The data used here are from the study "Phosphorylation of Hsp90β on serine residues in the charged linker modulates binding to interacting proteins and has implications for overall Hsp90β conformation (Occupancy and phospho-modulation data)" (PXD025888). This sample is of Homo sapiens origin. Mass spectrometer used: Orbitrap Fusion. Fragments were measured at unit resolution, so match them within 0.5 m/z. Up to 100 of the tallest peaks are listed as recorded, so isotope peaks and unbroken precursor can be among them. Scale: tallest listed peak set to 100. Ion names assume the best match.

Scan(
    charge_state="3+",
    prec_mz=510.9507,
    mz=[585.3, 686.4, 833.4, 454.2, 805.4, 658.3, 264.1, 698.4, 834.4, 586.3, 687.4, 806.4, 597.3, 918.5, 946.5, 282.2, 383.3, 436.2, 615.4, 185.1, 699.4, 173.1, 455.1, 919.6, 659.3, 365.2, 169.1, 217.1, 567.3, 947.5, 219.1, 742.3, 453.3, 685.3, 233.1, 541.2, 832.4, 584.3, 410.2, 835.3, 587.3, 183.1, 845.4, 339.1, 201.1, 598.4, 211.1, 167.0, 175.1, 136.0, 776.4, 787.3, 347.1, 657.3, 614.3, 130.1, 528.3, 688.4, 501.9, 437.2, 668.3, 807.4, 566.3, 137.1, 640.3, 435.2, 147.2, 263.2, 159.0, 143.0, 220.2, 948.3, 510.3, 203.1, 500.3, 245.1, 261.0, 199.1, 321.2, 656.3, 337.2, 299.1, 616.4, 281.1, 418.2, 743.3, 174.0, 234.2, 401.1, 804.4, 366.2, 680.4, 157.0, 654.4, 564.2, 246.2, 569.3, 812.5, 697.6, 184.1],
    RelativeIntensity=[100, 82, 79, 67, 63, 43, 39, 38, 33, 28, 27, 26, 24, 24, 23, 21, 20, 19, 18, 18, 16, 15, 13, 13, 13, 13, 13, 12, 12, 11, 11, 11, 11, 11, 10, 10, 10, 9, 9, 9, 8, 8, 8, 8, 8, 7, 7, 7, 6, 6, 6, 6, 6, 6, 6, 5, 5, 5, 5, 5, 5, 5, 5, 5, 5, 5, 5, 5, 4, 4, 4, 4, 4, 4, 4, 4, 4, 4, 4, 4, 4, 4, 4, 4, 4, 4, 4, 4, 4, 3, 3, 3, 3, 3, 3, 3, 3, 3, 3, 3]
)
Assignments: 136.0 Imm-Y, 183.1 b3++, 185.1 y1, 264.1 y2-H2O, 282.2 y2, 337.2 a3, 365.2 b3 or y3-H2O, 383.3 y3, 436.2 y4-H2O, 454.2 y4, 455.1 y4 13C, 528.3 b4, 567.3 y5-H2O, 584.3 y10++, 585.3 y5, 586.3 y5 13C, 597.3 b5-H2O, 615.4 b5, 616.4 b5 13C, 668.3 b6-H2O, 686.4 b6, 687.4 b6 13C, 698.4 y6, 699.4 y6 13C, 833.4 b7, 834.4 b7 13C, 845.4 y7, 946.5 b8, 947.5 b8 13C
Likeliest peptide: R(+10)VVYSAFLMATPR(+10)
Certainty: confident
Protein: 116 kDa U5 small nuclear ribonucleoprotein component (EFTUD2, Q15029)
Protein positions: 814-826
Protein's organism: Homo sapiens
Residues the ladder does not order: R1-V3